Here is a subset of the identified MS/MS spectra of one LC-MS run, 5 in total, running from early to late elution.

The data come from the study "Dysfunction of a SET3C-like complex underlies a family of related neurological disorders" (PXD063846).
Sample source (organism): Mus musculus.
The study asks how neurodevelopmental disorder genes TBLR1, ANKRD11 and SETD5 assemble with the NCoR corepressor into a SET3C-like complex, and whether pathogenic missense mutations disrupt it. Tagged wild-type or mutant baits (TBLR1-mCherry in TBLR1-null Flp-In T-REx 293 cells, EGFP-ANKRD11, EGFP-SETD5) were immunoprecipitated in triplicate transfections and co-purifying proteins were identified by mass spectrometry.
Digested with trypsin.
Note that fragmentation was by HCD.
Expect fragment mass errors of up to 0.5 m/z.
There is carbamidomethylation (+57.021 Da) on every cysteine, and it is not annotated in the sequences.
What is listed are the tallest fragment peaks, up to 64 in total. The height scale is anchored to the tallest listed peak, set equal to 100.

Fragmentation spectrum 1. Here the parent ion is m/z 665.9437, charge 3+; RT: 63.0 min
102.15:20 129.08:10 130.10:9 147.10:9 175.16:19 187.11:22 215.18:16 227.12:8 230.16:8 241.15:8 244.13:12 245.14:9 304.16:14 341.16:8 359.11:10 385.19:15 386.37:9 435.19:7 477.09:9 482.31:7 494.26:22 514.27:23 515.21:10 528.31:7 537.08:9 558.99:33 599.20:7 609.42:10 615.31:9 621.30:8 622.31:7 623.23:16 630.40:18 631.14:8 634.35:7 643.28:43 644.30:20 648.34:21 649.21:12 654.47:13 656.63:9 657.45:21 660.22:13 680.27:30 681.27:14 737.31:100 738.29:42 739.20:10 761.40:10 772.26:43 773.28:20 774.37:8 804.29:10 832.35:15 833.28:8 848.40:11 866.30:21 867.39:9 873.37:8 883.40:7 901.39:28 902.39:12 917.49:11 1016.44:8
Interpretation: RLDEEEEDNEGGEW(+3.99)ER
Match probability: 90%
Mods: oxidation to kynurenine on W14; Bond coverage: 13 of 15; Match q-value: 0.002
Explained peaks:
* 129.08 = a1
* 175.16 = y1
* 304.16 = y2
* 385.19 = b3
* 494.26 = y3
* 514.27 = b4
* 515.21 = b4+i
* 615.31 = a5
* 621.30 = b10-18^2
* 623.23 = y4
* 630.40 = b10^2
* 643.28 = b5
* 644.30 = b5+i
* 660.22 = parent-18^3
* 680.27 = y5
* 681.27 = y5+i
* 737.31 = y6
* 738.29 = y6+i
* 772.26 = b6
* 773.28 = b6+i
* 866.30 = y7
* 867.39 = y7+i
* 873.37 = a7
* 883.40 = b7-18
* 901.39 = b7
* 902.39 = b7+i
* 1016.44 = b8

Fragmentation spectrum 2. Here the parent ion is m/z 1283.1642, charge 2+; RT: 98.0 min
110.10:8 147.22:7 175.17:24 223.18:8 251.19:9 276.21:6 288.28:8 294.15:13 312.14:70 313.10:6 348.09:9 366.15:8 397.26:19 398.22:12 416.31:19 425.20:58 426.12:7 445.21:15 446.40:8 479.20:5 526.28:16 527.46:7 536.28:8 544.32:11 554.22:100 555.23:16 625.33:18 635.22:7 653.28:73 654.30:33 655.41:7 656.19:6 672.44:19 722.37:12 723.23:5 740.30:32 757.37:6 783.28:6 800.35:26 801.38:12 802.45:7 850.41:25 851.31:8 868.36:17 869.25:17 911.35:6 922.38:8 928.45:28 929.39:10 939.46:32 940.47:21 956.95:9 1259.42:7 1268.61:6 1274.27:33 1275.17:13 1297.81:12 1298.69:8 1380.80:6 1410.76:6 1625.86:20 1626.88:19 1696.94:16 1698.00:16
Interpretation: SSHLEVSQASQLLQQQQQQQLR at M+1
Match probability: 99%
Mods: none; Bond coverage: 16 of 21; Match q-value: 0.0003
Explained peaks:
* 110.10 = imm H
* 147.22 = a2
* 175.17 = y1 or b2
* 288.28 = y2
* 294.15 = b3-18
* 312.14 = b3
* 397.26 = a4
* 416.31 = y3
* 425.20 = b4
* 426.12 = b4+i
* 526.28 = a5 or y4-18
* 536.28 = b5-18
* 544.32 = y4
* 554.22 = b5
* 555.23 = b5+i
* 625.33 = a6
* 635.22 = b6-18
* 653.28 = b6
* 654.30 = b6+i
* 672.44 = y5
* 722.37 = b7-18
* 723.23 = b7-18+i
* 740.30 = b7
* 783.28 = y6-17
* 800.35 = y6
* 801.38 = y6+i
* 850.41 = b8-18
* 868.36 = b8
* 922.38 = b9-17
* 928.45 = y7
* 929.39 = y7+i
* 939.46 = b9
* 940.47 = b9+i
* 956.95 = y16^2
* 1297.81 = y10
* 1298.69 = y10+i
* 1380.80 = b13
* 1410.76 = y11
* 1625.86 = y13
* 1626.88 = y13+i
* 1696.94 = y14
* 1698.00 = y14+i

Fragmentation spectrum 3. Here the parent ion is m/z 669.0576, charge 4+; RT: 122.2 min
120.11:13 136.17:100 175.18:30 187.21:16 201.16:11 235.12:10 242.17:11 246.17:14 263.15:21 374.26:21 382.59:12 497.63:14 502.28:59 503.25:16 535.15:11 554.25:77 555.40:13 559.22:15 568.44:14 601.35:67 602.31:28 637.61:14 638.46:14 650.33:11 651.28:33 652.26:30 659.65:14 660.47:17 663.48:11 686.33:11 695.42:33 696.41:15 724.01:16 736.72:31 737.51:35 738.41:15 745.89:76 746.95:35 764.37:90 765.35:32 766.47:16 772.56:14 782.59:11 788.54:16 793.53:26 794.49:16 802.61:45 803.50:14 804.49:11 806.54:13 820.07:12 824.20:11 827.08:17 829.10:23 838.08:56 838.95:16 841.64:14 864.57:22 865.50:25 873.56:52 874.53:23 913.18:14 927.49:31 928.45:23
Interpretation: DHEKDQM(+15.99)TCLDTLAAYYVQQAR at M+1
Match probability: 99%
Mods: oxidation on M7; Bond coverage: 11 of 21; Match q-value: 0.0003
Explained peaks:
* 136.17 = imm Y
* 175.18 = y1
* 235.12 = b2-18
* 246.17 = y2
* 374.26 = y3
* 502.28 = y4
* 503.25 = y4+i
* 601.35 = y5
* 602.31 = y5+i
* 695.42 = b11^2
* 745.89 = b12^2
* 764.37 = y6
* 765.35 = y6+i
* 793.53 = b13-18^2
* 802.61 = b13^2
* 838.08 = b14^2
* 864.57 = b15-18^2
* 873.56 = b15^2
* 927.49 = y7
* 928.45 = y7+i

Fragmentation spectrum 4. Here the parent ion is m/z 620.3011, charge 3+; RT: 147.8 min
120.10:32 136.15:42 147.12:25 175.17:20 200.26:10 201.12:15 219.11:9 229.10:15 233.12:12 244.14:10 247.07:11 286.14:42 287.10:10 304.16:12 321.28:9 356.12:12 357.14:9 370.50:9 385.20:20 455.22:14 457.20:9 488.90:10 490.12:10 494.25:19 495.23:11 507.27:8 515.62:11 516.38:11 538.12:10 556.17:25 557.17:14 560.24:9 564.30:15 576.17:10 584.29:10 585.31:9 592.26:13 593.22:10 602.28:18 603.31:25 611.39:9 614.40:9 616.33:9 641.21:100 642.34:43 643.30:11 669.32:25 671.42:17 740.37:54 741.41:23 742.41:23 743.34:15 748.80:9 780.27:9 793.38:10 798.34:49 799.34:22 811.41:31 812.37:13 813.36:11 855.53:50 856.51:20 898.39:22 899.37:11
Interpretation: TPEEVIEYSAVFW(+3.99)ER
Match probability: 90%
Mods: oxidation to kynurenine on W13; Bond coverage: 11 of 14; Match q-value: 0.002
Explained peaks:
* 120.10 = imm F
* 136.15 = imm Y
* 175.17 = y1
* 286.14 = y2-18
* 304.16 = y2
* 321.28 = y4^2
* 457.20 = b4
* 494.25 = y3
* 556.17 = b5
* 560.24 = b10^2
* 614.40 = parent-18^3
* 641.21 = y4
* 642.34 = y4+i
* 669.32 = b6
* 740.37 = y5
* 741.41 = y5+i
* 793.38 = y6-18
* 798.34 = b7
* 799.34 = b7+i
* 811.41 = y6
* 812.37 = y6+i
* 898.39 = y7
* 899.37 = y7+i

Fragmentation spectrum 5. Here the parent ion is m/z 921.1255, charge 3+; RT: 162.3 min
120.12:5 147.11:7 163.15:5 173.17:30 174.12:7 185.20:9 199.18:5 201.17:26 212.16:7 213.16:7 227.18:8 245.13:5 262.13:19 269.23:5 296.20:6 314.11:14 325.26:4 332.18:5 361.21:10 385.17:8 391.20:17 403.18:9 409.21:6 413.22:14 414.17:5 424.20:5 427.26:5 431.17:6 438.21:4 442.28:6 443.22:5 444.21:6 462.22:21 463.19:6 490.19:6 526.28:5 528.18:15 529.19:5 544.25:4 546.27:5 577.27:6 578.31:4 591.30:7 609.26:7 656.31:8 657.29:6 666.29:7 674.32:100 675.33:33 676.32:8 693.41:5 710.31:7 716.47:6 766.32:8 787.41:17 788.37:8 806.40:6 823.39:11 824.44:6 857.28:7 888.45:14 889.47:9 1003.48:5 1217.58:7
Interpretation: SIW(+3.99)AFGPDATGPNILVDDTLPSEVDK
Match probability: 90%
Mods: oxidation to kynurenine on W3; Bond coverage: 16 of 25; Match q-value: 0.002
Explained peaks:
* 120.12 = imm F
* 147.11 = y1
* 173.17 = a2
* 201.17 = b2
* 245.13 = y2-17
* 262.13 = y2
* 361.21 = y3
* 391.20 = b3
* 444.21 = b4-18
* 462.22 = b4
* 463.19 = b4+i
* 490.19 = y4
* 577.27 = y5
* 591.30 = b5-18
* 609.26 = b5
* 656.31 = y6-18
* 666.29 = b6
* 674.32 = y6
* 675.33 = y6+i
* 716.47 = b14^2
* 787.41 = y7
* 788.37 = y7+i
* 888.45 = y8
* 889.47 = y8+i
* 1003.48 = y9
* 1217.58 = y11